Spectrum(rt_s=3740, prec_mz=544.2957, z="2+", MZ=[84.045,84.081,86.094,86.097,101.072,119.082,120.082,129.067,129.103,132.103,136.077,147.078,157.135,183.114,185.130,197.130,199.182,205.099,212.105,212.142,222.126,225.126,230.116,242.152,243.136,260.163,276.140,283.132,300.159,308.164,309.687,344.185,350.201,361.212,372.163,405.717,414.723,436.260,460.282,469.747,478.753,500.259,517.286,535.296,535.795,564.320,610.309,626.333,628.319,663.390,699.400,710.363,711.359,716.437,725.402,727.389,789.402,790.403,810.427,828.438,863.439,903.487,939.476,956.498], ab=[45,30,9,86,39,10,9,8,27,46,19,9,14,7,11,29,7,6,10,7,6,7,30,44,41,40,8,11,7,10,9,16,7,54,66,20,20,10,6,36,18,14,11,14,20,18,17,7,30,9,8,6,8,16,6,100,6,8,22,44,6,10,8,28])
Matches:
- [Gln->pyro-Glu]-QLM[Oxidation]KQVTQL (prob. 0.99)
Modified residues: cyclisation to pyroglutamate on the N-terminus and oxidation on M3
Calculated mass: 1086.5743 Da
Share of listed intensity explained: 80%
Cleavages seen: 7 of 8
Organism: Homo sapiens
Annotation: 727.389 is b6, 86.097 is immonium L/I, 372.163 is b3, 361.212 is y3, 132.103 is y1, 84.045 is a1, 828.438 is b7, 242.152 is y2-H2O, 243.136 is y2-NH3, 260.163 is y2, 101.072 is immonium Q, 469.747 is b8-H2O++, 628.319 is b5, 84.081 is immonium K-NH3, 230.116 is int TQ, 197.130 is a2, 956.498 is b8, 810.427 is b7-H2O, 414.723 is b7++, 405.717 is b7-H2O++, 564.320 is b5-CH4SO, 478.753 is b8++, 610.309 is b5-H2O, 344.185 is y3-NH3, 716.437 is y6, 500.259 is b4, 535.296 is prec-H2O++, 517.286 is int LM[Oxidation]KQ, 436.260 is b4-CH4SO, 212.105 is int TQ-H2O, 308.164 is b3-CH4SO, 663.390 is b6-CH4SO, 276.140 is int M[Oxidation]K, 939.476 is b8-NH3, 225.126 is b2, 710.363 is b6-NH3, 460.282 is y4

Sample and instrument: The biological material was derived from Homo sapiens. Sample conditions: run type: fraction series; strain: SK-N-MC expressing HLA-A*02:01; material: cells; health: Ewing sarcoma; treatment: interferon gamma; dose: 100 IU/mL; time: 24 h; extract: HLA class I peptides (bb7.2 immunoprecipitation); fraction: 8. The workflow contained no protease digestion step. The instrument was Orbitrap Fusion, and the fragmentation method was HCD.